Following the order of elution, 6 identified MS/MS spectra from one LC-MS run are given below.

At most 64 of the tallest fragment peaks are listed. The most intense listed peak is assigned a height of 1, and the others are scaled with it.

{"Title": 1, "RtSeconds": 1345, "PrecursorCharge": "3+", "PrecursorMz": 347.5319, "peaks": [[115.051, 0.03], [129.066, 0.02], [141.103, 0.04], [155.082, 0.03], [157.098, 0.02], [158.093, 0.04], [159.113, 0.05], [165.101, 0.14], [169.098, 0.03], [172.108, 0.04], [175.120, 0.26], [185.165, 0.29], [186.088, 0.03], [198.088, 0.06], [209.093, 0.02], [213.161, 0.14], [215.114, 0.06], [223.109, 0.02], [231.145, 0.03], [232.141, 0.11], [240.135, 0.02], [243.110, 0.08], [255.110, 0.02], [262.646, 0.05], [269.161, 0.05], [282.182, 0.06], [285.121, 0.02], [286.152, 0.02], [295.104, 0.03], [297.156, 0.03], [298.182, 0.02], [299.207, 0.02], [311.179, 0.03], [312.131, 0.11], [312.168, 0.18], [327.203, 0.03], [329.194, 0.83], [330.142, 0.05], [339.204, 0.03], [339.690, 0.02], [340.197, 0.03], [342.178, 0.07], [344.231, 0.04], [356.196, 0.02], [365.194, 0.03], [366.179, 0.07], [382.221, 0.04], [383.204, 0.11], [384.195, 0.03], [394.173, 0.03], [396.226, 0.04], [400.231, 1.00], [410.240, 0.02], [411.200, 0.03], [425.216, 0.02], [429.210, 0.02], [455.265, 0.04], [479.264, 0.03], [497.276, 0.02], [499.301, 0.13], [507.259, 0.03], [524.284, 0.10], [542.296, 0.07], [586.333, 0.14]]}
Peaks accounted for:
y(1)+ +R: 175.120
y(2)+ +G: 232.141
y(3)+ +P: 329.194
y(3)++: 165.101
y(4)+ +A: 400.231
y(5)+ +V: 499.301
y(6)+ +S: 586.333
b(2)+ +IV: 213.161
b(4)+ +GG: 327.203
b(5)+ +Q: 455.265
b(6)+ +S: 542.296
y(1)-NH3+: 158.093
y(2)-NH3+: 215.114
y(3)-NH3+: 312.168
y(4)-H2O+: 382.221
y(4)-NH3+: 383.204
b(6)-H2O+: 524.284
a(2)+: 185.165
a(4)+: 299.207
internal GG: 115.051
internal AP-CO: 141.103
internal PG: 155.082
internal VG: 157.098
internal AP: 169.098
internal GQ: 186.088
internal GGQ: 243.110
internal GGQS: 330.142
internal VGGQ: 342.178
Best candidate: IVGGQSVAPGR
Estimated probability: 99%
PTMs: none
Formula: C44H77N15O14
Species: Homo sapiens
Measured neutral mass: 1039.574 Da

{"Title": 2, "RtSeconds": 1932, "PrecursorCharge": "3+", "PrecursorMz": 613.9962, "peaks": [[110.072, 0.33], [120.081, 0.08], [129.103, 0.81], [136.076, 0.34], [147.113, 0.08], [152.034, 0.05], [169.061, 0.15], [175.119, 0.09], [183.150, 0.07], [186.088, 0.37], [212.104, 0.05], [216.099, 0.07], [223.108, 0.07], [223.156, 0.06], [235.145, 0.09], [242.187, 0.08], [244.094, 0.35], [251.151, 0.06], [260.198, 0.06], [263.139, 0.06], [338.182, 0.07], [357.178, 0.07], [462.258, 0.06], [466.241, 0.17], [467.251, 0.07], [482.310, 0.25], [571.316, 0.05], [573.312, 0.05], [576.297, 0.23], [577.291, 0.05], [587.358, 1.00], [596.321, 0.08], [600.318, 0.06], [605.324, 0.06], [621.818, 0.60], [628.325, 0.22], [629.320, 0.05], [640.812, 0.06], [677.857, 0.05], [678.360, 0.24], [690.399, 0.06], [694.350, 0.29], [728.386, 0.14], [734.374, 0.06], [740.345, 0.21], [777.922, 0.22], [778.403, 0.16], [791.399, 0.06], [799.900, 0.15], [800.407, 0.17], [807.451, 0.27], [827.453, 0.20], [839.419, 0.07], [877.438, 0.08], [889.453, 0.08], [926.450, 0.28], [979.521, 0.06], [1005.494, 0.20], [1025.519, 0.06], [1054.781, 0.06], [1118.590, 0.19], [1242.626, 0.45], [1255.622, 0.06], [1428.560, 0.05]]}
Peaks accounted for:
y(1)+ +R: 175.119
y(8)+: 877.438
y(9)+ +Q: 1005.494
y(10)+ +L: 1118.590
y(11)+ +H: 1255.622
y(11)++: 628.325
y(12)++ +V: 677.857
y(13)++ +T: 728.386
y(14)++ +V: 777.922
y(15)++ +V: 827.453
b(2)+ +GQ: 186.088
b(2)-NH3+: 169.061
internal TVH: 338.182
internal LEN: 357.178
H immonium: 110.072
y(12)++ isotope: 678.360
Best candidate: GQVVTVHLQTSLENGTR with an M+1 precursor
Estimated probability: 90%
PTMs: none
Formula: C77H131N25O27
Species: Homo sapiens
Measured neutral mass: 1838.967 Da (M+1 peak)

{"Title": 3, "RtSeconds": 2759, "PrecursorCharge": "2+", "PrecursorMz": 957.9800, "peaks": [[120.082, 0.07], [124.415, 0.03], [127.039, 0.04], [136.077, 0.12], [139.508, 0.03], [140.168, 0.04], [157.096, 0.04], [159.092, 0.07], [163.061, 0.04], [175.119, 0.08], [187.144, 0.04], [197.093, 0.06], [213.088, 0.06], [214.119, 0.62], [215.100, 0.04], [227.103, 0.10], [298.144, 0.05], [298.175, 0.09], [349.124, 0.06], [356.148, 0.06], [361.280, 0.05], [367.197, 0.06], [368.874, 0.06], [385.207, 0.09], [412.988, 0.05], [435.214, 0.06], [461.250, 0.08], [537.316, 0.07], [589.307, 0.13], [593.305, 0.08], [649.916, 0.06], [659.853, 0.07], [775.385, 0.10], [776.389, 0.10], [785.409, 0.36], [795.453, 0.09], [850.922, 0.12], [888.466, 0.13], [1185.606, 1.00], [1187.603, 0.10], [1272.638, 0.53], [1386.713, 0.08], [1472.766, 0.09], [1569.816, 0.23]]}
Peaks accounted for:
y(1)+ +R: 175.119
y(4)+ +ATN: 461.250
y(5)+ +Q: 589.307
y(6)+ +W: 775.385
y(7)+ +L: 888.466
y(10)+ +PAE: 1185.606
y(10)++: 593.305
y(11)+ +S: 1272.638
y(13)+ +SL: 1472.766
y(14)+ +P: 1569.816
y(14)++: 785.409
y(15)++ +M: 850.922
b(2)+ +VN: 214.119
y(14)-H2O++: 776.389
b(2)-NH3+: 197.093
internal PSL: 298.175
internal PSLS: 385.207
W immonium: 159.092
Best candidate: VNMPSLSPAELWQATNR with an M+1 precursor
Estimated probability: 90%
PTMs: none
Formula: C83H132N24O26S
Species: Homo sapiens
Measured neutral mass: 1913.945 Da (M+1 peak)

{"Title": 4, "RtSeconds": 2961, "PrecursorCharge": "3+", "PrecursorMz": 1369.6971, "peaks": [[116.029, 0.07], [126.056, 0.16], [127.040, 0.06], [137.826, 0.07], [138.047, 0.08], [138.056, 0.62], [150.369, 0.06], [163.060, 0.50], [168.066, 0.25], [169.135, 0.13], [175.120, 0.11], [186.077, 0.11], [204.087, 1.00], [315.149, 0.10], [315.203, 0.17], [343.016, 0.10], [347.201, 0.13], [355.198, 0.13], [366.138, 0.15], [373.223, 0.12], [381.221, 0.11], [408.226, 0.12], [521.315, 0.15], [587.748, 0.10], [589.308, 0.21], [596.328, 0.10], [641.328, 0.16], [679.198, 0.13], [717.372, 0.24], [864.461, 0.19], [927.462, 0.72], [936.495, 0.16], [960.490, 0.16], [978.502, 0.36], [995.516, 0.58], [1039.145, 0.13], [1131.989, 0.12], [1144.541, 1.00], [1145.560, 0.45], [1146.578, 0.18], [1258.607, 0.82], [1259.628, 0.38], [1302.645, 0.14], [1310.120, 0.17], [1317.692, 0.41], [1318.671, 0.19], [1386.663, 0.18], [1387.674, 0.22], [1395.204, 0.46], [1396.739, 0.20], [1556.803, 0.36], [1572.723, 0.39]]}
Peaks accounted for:
y(1)+ +R: 175.120
y(3)+ +TA: 347.201
y(5)+ +NQ: 589.308
y(6)+ +Q: 717.372
y(10)+: 1144.541
y(11)+ +N: 1258.607
y(12)+ +Q: 1386.663
y(13)+ +W: 1572.723
y(16)++ +PLA: 927.462
y(24)++: 1395.204
b(4)+: 355.198
b(10)+: 995.516
b(14)+: 1317.692
b(9)-NH3+: 864.461
b(10)-NH3+: 978.502
b(15)-H2O+: 1396.739
internal WQ: 315.149
internal PPNV: 408.226
internal PVTTQN: 641.328
y(12)+ isotope: 1387.674
Best candidate: SAPVPVTTQNPPGAPPNVLWQTPLAWQNPSGWQNQTAR with an M+1 precursor
Estimated probability: 90%
PTMs: none
Formula: C185H277N53O54
Species: Homo sapiens
Measured neutral mass: 4106.069 Da (M+1 peak)

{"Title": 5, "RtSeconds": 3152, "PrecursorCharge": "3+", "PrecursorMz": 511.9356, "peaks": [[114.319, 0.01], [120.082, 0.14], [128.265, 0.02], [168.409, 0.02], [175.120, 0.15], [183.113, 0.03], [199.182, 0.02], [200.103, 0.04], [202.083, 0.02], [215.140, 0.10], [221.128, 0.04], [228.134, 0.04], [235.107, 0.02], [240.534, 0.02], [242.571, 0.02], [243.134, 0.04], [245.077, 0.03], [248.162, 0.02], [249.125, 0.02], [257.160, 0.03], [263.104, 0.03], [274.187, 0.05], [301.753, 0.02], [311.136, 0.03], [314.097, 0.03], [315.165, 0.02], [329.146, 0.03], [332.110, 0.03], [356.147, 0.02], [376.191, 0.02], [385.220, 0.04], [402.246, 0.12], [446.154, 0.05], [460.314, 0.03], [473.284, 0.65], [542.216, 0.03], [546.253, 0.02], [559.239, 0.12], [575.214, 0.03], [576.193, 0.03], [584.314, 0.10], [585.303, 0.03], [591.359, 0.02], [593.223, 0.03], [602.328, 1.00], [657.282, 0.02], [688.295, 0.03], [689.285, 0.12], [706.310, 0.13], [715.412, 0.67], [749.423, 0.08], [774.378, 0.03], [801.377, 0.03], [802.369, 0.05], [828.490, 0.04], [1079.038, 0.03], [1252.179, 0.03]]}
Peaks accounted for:
y(1)+ +R: 175.120
y(2)+ +V: 274.187
y(3)+ +Q: 402.246
y(4)+ +A: 473.284
y(5)+ +E: 602.328
y(6)+ +L: 715.412
y(7)+ +L: 828.490
b(2)+ +IN: 228.134
b(3)+ +S: 315.165
b(5)+ +ED: 559.239
b(6)+ +F: 706.310
y(2)-NH3+: 257.160
y(3)-NH3+: 385.220
y(5)-H2O+: 584.314
y(5)-NH3+: 585.303
b(5)-NH3+: 542.216
b(6)-H2O+: 688.295
b(6)-NH3+: 689.285
b(7)-H2O+: 801.377
b(7)-NH3+: 802.369
internal AQ: 200.103
internal NS: 202.083
internal LE-CO: 215.140
internal DF-CO: 235.107
internal LE: 243.134
internal ED: 245.077
internal DF: 263.104
internal EAQ-H2O: 311.136
internal SED-H2O: 314.097
internal EAQ: 329.146
internal SED: 332.110
internal DFL: 376.191
internal NSED: 446.154
F immonium: 120.082
Best candidate: INSEDFLLEAQVR
Estimated probability: 99%
PTMs: none
Formula: C67H108N18O23
Species: Homo sapiens
Measured neutral mass: 1532.785 Da

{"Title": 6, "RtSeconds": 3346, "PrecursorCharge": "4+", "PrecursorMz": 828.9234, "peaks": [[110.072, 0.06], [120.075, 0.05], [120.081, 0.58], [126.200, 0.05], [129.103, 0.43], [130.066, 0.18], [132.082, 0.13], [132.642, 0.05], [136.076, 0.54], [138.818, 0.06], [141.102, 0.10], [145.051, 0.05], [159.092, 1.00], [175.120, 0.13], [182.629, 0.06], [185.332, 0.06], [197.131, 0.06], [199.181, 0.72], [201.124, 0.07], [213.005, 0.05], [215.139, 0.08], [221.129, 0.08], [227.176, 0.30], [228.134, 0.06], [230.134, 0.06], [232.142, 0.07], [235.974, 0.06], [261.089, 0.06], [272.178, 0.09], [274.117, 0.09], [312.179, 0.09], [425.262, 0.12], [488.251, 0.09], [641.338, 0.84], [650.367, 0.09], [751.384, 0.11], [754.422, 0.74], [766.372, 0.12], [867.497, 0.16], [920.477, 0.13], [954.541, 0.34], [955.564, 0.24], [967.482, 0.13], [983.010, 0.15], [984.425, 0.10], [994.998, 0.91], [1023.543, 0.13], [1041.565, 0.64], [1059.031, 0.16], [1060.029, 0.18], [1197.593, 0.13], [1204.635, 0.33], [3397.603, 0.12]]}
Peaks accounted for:
y(1)+ +R: 175.120
y(2)+ +H: 312.179
y(3)+ +I: 425.262
y(5)+ +SE: 641.338
y(6)+ +I: 754.422
y(7)+ +L: 867.497
y(8)+ +S: 954.541
y(9)+ +S: 1041.565
y(10)+ +Y: 1204.635
y(17)++: 994.998
y(18)++ +K: 1059.031
y(20)++ +NY: 1197.593
b(2)+ +IL: 227.176
a(2)+: 199.181
internal TL-H2O: 197.131
internal SL: 201.124
internal TL: 215.139
internal LN: 228.134
internal WS: 274.117
H immonium: 110.072
F immonium: 120.081
Y immonium: 136.076
W immonium: 159.092
Best candidate: ILWSFGTLNYKPPNAEEFYSSLISEIHR with an M+1 precursor
Estimated probability: 90%
PTMs: none
Formula: C155H227N37O44
Species: Homo sapiens
Measured neutral mass: 3311.664 Da (M+1 peak)

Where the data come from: The sample is from Homo sapiens. Protein digestion was performed with trypsin. Method used for fragmentation: HCD.